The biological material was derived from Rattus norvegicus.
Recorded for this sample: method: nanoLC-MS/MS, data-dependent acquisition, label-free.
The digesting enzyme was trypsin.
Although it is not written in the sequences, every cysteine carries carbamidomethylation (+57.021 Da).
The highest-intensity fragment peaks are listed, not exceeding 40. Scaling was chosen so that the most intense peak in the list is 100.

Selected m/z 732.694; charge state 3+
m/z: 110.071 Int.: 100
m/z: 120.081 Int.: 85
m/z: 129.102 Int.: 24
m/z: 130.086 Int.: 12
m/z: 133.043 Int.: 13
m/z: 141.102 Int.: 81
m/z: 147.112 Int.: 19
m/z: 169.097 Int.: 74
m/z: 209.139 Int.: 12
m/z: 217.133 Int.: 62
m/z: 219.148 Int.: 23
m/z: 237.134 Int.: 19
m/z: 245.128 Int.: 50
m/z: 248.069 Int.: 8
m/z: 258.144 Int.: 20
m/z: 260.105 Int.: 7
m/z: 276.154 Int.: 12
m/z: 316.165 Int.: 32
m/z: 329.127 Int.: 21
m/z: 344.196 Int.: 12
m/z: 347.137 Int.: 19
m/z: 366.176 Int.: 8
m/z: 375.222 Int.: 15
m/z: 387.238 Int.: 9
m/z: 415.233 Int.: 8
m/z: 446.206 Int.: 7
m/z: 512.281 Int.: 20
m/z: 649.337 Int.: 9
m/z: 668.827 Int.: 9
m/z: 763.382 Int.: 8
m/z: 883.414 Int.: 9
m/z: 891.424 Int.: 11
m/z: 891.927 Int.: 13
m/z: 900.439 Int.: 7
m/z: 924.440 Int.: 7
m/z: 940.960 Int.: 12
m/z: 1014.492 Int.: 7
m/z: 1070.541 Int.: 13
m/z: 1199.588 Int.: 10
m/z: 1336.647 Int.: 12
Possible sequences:
- APFVCSVVHEGLHNHHVEK, probability 99%
Calculated mass: 2195.0694 Da
Matched intensity: 97%
Bond coverage: 13 of 18
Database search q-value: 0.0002
Observed mass: 2195.060 Da
Annotated peaks:
110.071,H immonium
120.081,F immonium
129.102,y(1)-H2O
130.086,y(1)-NH3
133.043,C(cam) immonium
141.102,a(2)
147.112,y(1)
169.097,b(2)
209.139,VH-CO internal
217.133,PF-CO internal
237.134,VH internal
245.128,PF internal
248.069,CS internal
258.144,y(2)-H2O
260.105,VC internal
276.154,y(2)
316.165,b(3)
329.127,VCS-H2O internal
344.196,PFV internal
347.137,VCS internal
366.176,VHE internal
375.222,y(3)
387.238,a(4)
415.233,b(4)
446.206,VCSV internal
512.281,y(4)
649.337,y(5)
668.827,y(11) 2+
763.382,y(6)
883.414,y(7)-NH3
891.424,y(15) 2+
891.927,y(15) 2+ M+1
900.439,y(7)
940.960,y(16) 2+
1014.492,y(17) 2+
1070.541,y(9)
1199.588,y(10)
1336.647,y(11)